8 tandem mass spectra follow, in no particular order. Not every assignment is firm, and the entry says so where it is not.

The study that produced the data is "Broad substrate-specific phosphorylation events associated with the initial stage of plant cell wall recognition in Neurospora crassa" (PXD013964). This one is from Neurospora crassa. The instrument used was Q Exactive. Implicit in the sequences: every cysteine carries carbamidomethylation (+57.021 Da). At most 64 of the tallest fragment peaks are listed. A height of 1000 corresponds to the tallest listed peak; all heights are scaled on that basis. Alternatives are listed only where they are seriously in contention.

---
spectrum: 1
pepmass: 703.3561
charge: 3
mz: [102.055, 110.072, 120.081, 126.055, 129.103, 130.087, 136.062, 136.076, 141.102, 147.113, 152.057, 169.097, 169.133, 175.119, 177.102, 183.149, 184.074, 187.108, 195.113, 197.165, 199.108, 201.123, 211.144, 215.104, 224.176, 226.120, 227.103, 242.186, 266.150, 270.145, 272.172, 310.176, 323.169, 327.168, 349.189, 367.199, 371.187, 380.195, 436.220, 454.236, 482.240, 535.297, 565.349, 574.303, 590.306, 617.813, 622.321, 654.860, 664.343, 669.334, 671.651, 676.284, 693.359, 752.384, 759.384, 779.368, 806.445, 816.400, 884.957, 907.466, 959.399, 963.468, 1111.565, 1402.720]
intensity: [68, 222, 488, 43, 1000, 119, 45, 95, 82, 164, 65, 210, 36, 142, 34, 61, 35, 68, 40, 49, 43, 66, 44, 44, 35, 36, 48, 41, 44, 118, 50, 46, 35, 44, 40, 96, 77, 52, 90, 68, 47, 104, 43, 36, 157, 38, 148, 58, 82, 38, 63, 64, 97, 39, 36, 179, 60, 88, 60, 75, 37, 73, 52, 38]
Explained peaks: 147.113 [y1], 310.176 [y2], 199.108 [y3++], 454.236 [y4], 242.186 [b2], 129.103 [y1-H2O], 130.087 [y1-NH3], 436.220 [y4-H2O], 622.321 [y6-H3PO4], 759.384 [y7-H3PO4], 816.400 [y8-H3PO4], 963.468 [y9-H3PO4], 482.240 [y9-H3PO4++], 574.303 [y11-H3PO4++], 1402.720 [y14-H3PO4], 752.384 [y15-H3PO4++], 884.957 [y18-H3PO4++], 224.176 [b2-H2O], 266.150 [int. PPA], 270.145 [int. PAT], 327.168 [int. PSAA], 367.199 [int. PPAT], 110.072 [imm H], 120.081 [imm F], 136.076 [imm Y]
Suggested sequence: KIPPATPSAALFGHS[+79.9663]VGSYK
Chance of being right: 0.65
Competing matches: KIPPATPSAALFGHSVGS[+79.9663]YK, 0.30
These differ only in where the modification sits.

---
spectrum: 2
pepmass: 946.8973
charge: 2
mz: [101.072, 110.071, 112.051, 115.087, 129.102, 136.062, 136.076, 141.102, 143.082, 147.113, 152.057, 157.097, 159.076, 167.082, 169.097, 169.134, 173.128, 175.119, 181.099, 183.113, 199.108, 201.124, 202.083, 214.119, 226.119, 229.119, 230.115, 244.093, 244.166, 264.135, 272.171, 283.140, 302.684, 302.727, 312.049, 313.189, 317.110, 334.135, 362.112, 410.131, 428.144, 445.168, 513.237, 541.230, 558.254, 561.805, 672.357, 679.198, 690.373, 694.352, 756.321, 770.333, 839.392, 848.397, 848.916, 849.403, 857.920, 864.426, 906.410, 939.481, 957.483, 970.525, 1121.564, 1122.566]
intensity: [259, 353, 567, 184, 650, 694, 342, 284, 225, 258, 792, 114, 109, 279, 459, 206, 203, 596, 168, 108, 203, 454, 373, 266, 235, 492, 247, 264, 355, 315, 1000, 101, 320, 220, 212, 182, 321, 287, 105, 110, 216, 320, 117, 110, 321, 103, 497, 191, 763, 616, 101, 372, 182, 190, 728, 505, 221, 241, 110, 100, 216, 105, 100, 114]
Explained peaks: 175.119 [y1], 272.171 [y2], 770.333 [y6], 202.083 [b2], 317.110 [b3], 445.168 [b4], 558.254 [b5], 672.357 [y6-H3PO4], 957.483 [y9-H3PO4], 428.144 [b4-NH3], 541.230 [b5-NH3], 101.072 [imm Q], 110.071 [imm H]
Suggested sequence: SNDQLLS[+79.9663]PTSPPHS[+79.9663]PR
Chance of being right: 0.80
Competing matches: SNDQLLSPTS[+79.9663]PPHS[+79.9663]PR, 0.10
These differ only in where the modification sits.

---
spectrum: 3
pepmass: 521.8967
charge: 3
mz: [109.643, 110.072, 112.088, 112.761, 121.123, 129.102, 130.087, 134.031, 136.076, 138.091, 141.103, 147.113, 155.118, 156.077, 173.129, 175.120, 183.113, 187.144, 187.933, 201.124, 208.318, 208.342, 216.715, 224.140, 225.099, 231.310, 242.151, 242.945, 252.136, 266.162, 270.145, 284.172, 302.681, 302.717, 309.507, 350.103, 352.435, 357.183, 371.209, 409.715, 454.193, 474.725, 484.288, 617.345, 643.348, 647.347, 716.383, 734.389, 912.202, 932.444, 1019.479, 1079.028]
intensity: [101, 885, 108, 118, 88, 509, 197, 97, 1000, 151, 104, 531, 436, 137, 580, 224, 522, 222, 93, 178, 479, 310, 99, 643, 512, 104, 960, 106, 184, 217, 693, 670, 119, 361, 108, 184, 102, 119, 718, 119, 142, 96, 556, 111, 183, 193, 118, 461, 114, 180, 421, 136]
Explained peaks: 147.113 [y1], 284.172 [y2], 371.209 [y3], 484.288 [y4], 647.347 [y5], 734.389 [y6], 201.124 [b2], 129.102 [y1-H2O], 130.087 [y1-NH3], 266.162 [y2-H2O], 716.383 [y6-H2O], 932.444 [y8-CH4SO], 1019.479 [y9-CH4SO], 183.113 [b2-H2O], 270.145 [b3-H3PO4], 173.129 [a2], 225.099 [int. SH], 350.103 [int. SDM[+15.9949]], 110.072 [imm H], 136.076 [imm Y]
Suggested sequence: ISS[+79.9663]ISDM[+15.9949]SYLSHK
Chance of being right: 0.55
Competing matches: IS[+79.9663]SISDM[+15.9949]SYLSHK, 0.25; ISSIS[+79.9663]DM[+15.9949]SYLSHK, 0.20
These differ only in where the modification sits.

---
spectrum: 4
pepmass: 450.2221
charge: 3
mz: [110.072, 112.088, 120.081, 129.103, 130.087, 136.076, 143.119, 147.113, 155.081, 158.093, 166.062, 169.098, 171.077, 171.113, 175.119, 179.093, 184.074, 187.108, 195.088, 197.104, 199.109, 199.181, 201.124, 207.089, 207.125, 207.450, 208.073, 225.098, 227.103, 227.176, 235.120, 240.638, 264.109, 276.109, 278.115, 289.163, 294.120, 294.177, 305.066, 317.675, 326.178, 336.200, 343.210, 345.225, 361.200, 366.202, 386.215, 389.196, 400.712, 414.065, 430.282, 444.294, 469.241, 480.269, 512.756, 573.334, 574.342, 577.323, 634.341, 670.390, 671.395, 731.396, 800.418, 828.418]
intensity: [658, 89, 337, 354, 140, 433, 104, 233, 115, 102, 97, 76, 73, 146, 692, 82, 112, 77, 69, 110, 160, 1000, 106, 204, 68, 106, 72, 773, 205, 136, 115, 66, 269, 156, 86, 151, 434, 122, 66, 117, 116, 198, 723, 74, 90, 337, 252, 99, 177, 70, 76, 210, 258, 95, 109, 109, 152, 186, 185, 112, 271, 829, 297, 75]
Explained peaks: 175.119 [y1], 343.210 [y3], 480.269 [y4], 240.638 [y4++], 577.323 [y5], 289.163 [y5++], 634.341 [y6], 317.675 [y6++], 731.396 [y7], 366.202 [y7++], 227.176 [b2], 158.093 [y1-NH3], 800.418 [y8-H3PO4], 400.712 [y8-H3PO4++], 469.241 [y9-H3PO4++], 512.756 [y10-H3PO4++], 386.215 [b8-H3PO4++], 199.181 [a2], 155.081 [int. PG], 169.098 [int. PA], 197.104 [int. SH-CO], 201.124 [int. IS], 207.089 [int. SH-H2O], 207.125 [int. PH-CO], 225.098 [int. SH], 235.120 [int. PH], 305.066 [int. HS[+79.9663]], 389.196 [int. PGPH], 110.072 [imm H], 112.088 [imm R-NH3]
Suggested sequence: LISHS[+79.9663]PGPHPAR
Chance of being right: 0.99
Theoretical neutral mass: 1347.6449 Da
Error: -0.3 ppm

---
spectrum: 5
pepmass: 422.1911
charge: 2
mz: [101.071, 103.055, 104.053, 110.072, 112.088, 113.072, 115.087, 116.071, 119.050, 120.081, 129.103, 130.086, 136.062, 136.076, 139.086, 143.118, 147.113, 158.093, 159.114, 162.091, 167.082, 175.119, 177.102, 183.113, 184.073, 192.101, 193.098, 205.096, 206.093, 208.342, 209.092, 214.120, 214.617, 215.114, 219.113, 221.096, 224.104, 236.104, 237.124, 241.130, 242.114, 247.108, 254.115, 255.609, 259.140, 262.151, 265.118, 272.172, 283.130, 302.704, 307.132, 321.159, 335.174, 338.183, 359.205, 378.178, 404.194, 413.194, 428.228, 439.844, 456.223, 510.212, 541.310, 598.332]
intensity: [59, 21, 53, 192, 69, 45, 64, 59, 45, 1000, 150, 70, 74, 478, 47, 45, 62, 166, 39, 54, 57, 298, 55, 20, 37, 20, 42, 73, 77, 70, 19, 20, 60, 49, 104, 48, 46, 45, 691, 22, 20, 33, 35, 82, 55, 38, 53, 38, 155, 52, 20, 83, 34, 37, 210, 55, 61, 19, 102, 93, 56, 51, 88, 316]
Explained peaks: 175.119 [y1], 272.172 [y2], 359.205 [y3], 219.113 [b2], 158.093 [y1-NH3], 428.228 [y4-H3PO4], 214.617 [y4-H3PO4++], 598.332 [y6-H3PO4], 413.194 [prec-H2O++], 112.088 [imm R-NH3], 120.081 [imm F]
Suggested sequence: FAVS[+79.9663]SPR
Chance of being right: 0.95
Theoretical neutral mass: 842.3688 Da
Error: -1.3 ppm

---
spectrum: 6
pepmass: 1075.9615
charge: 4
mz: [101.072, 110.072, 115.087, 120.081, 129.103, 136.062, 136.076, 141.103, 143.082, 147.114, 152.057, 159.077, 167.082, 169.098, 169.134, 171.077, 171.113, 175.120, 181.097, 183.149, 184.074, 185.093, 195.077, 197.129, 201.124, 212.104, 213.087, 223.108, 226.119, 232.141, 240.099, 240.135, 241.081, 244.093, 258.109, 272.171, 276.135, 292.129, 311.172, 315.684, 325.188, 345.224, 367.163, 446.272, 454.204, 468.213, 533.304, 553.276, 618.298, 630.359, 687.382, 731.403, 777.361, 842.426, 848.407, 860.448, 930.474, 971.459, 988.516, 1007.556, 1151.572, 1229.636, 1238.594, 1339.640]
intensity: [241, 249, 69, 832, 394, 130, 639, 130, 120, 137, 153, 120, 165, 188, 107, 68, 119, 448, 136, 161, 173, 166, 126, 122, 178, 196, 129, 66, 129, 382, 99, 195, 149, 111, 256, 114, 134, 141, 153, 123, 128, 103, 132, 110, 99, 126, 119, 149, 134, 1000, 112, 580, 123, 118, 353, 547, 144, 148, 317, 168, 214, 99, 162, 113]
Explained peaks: none
Suggested sequence: no peptide assigned

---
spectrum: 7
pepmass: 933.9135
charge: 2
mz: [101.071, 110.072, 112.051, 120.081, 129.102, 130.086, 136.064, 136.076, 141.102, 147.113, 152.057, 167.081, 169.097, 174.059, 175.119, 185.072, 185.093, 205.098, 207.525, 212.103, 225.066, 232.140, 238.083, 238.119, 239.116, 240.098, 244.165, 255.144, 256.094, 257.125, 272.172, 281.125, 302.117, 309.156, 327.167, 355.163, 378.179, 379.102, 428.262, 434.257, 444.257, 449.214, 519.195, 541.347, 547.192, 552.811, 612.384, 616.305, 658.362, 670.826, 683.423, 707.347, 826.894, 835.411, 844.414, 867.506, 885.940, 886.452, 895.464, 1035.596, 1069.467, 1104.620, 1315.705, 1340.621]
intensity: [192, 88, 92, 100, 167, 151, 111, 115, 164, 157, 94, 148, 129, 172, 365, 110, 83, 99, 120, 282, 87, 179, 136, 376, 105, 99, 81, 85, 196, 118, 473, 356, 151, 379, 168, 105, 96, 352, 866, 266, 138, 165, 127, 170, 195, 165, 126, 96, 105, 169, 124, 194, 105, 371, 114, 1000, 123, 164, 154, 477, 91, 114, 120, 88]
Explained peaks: 175.119 [y1], 232.140 [y2], 428.262 [y4], 541.347 [y5], 612.384 [y6], 683.423 [y7], 867.506 [y9], 434.257 [y9++], 1035.596 [y11], 707.347 [y14++], 1104.620 [y12-H3PO4], 552.811 [y12-H3PO4++], 1315.705 [y14-H3PO4], 658.362 [y14-H3PO4++], 256.094 [b3-H3PO4], 355.163 [b4-H3PO4], 327.167 [int. APSA], 379.102 [int. PNS[+79.9663]], 547.192 [int. PNS[+79.9663]PA]
Suggested sequence: EGS[+79.9663]VPNS[+79.9663]PAPSAALPVGR picked at isotope +1
Chance of being right: 0.99
Theoretical neutral mass: 1864.8122 Da

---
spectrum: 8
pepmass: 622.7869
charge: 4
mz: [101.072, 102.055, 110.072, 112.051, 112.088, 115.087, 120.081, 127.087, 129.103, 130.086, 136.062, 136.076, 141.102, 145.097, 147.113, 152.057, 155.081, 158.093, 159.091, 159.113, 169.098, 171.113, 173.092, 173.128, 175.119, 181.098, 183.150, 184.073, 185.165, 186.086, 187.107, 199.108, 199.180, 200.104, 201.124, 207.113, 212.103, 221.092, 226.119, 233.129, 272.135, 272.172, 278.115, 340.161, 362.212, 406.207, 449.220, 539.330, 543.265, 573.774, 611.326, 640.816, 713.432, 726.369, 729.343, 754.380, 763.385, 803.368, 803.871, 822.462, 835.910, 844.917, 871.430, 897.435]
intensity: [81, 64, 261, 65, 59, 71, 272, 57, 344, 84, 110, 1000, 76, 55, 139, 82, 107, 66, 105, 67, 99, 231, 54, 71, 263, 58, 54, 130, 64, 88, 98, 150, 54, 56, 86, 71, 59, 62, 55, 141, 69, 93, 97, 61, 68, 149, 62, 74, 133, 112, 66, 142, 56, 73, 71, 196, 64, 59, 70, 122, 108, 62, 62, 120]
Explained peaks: none
Suggested sequence: unknown